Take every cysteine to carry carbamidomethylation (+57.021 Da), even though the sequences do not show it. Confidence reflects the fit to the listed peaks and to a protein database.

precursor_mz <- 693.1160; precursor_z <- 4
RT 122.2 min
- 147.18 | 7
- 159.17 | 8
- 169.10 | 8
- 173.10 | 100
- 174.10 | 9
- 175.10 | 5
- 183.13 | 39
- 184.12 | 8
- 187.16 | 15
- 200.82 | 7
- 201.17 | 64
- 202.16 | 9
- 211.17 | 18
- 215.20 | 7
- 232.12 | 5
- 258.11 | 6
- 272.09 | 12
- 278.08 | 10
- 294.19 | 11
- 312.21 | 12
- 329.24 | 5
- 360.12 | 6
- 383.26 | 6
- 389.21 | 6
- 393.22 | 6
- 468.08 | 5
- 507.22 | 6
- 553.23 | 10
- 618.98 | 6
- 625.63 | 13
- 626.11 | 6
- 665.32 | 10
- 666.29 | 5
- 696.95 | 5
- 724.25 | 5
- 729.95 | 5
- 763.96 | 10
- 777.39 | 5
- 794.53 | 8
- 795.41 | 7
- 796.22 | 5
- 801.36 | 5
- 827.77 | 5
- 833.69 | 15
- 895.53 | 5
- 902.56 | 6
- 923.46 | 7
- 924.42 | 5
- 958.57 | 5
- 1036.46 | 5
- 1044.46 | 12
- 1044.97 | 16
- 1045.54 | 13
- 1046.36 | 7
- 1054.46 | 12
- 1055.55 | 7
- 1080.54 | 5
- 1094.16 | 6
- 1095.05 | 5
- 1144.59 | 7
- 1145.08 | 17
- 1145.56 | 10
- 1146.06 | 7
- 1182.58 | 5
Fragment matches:
* 147.18 = y(1)
* 173.10 = a(2)
* 183.13 = b(2)-H2O
* 201.17 = b(2)
* 272.09 = b(3)
* 278.08 = y(2)
* 553.23 = y(4)
* 665.32 = b(7)-NH3
* 666.29 = b(7)-NH3 M+1
* 777.39 = y(7)-NH3
* 833.69 = y(22)^3+
* 902.56 = y(15)^2+
* 923.46 = y(8)
* 924.42 = y(8) M+1
* 1036.46 = y(9)-H2O
* 1044.97 = y(18)^2+
* 1054.46 = y(9)
* 1055.55 = y(9) M+1
* 1094.16 = y(19)^2+
* 1144.59 = y(20)^2+
Rank 1: SLAPLTVGVQEKLNHQMEGLAFQMK
Confidence: almost certain
PTMs: none
Molecular formula: C122H201N33O36S2
Calculated monoisotopic mass: 2768.4353 Da
Cleavages seen: 11 of 24
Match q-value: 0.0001

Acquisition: Biological source: Mus musculus. The protease used was trypsin. Expect fragment mass errors of up to 0.5 m/z.